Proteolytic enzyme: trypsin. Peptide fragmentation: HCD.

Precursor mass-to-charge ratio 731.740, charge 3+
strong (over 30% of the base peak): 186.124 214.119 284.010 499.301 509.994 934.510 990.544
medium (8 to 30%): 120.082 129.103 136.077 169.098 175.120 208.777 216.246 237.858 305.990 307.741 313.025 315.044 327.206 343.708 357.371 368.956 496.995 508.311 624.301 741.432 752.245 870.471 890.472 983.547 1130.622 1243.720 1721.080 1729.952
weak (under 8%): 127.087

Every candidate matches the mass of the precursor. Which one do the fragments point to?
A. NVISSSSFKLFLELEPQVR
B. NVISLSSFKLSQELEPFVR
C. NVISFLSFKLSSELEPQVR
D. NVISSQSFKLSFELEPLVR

Candidate A. Ion types: b and y; matched: 11 for A, 5 for B, 8 for C and 5 for D.

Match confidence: 0.99
Assignments: 120.082 [immonium F]; 175.120 [y1]; 186.124 [a2]; 214.119 [b2]; 327.206 [b3]; 499.301 [y4]; 741.432 [y6]; 870.471 [y7]; 890.472 [y15^2]; 983.547 [y8]; 990.544 [y17^2]; 1130.622 [y9]; 1243.720 [y10]